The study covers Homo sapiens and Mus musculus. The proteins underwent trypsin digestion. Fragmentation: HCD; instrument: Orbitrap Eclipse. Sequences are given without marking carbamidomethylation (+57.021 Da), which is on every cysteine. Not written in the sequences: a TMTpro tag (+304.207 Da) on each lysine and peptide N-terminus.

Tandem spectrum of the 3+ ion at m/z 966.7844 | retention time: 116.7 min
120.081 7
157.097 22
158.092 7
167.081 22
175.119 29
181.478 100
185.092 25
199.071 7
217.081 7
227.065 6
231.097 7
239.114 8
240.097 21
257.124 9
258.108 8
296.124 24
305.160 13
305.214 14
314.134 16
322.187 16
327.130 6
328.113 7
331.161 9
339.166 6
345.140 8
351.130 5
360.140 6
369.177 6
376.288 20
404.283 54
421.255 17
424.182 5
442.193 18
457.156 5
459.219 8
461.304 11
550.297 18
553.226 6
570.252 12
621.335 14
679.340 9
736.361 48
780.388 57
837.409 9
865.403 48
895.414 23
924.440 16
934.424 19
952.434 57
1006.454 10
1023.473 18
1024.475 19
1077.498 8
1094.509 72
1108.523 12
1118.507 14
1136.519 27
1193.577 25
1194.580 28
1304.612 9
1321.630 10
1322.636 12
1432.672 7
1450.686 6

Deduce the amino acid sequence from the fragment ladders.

With m/z 966.7844 and charge 3+, the precursor has a neutral mass of 2897.331 Da.

Series: y; read from: C-terminus; start: water plus a proton (19.018):
y1 175.119: +156.101 = R
y2 322.187: +147.068 = F
y3 421.255: +99.068 = V
y4 550.297: +129.042 = E
y5 679.340: +129.043 = E
y6 780.388: +101.048 = T
y7 895.414: +115.026 = D
y8 1023.473: +128.059 = Q
y9 1094.509: +71.036 = A
y10 1193.577: +99.068 = V
y11 1321.630: +128.053 = Q
Gap from the last y ion to MH+: 1576.71 = an unresolved gap

b series | from N-terminus | start H+ (1.007):
b1 404.283: +403.276 = V with the terminal +304.21
b2 461.304: +57.021 = G
b3 621.335: +160.031 = C(+57.02)
b4 736.361: +115.026 = D
b5 865.403: +129.042 = E
b6 952.434: +87.031 = S
b8 1136.519: +184.085 = a gap that may be P + S (this step gives no order)

From b 1136.519, y 1321.630 and the neutral mass: 441.20 = an unresolved gap

Putting the steps together: VGCDES<184.085><441.20>QVAQDTEEVFR. This is not a full sequence.

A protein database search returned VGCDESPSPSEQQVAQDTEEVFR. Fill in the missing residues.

184.085: PS, 184.085 by calculation
441.20: PSEQ, 441.186 by calculation
Calculated mass 2897.331 Da; observed 2897.331 Da.

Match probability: 0.99
Fragment matches: y1 175.119; y2 322.187; y3 421.255; y4 550.297; y5 679.340; y6 780.388; y7 895.414; y8 1023.473; y9 1094.509; y10 1193.577; y11 1321.630; b1 404.283; b2 461.304; b3 621.335; b4 736.361; b5 865.403; b6 952.434; b8 1136.519; y1-NH3 158.092; y2-NH3 305.160; y8-NH3 1006.454; y11-NH3 1304.612; y12-NH3 1432.672; b6-H2O 934.424; b8-H2O 1118.507; a1 376.288; a5 837.409; a6 924.440; a8 1108.523; internal SP-CO 157.097; internal SP-H2O 167.081; internal SP 185.092; internal ES-H2O 199.071; internal ES 217.081; internal TE 231.097; internal EQ-H2O 240.097; internal QQ 257.124; internal EQ 258.108; internal ESP-H2O 296.124; internal ESP 314.134; internal SEQ-H2O 327.130; internal SEQ 345.140; internal TEE 360.140; internal SPSP 369.177; internal PSEQ 442.193; internal PSEQQ 570.252; imm. F 120.081; intact tag 305.214; y8 isotope 1024.475; y10 isotope 1194.580; y11 isotope 1322.636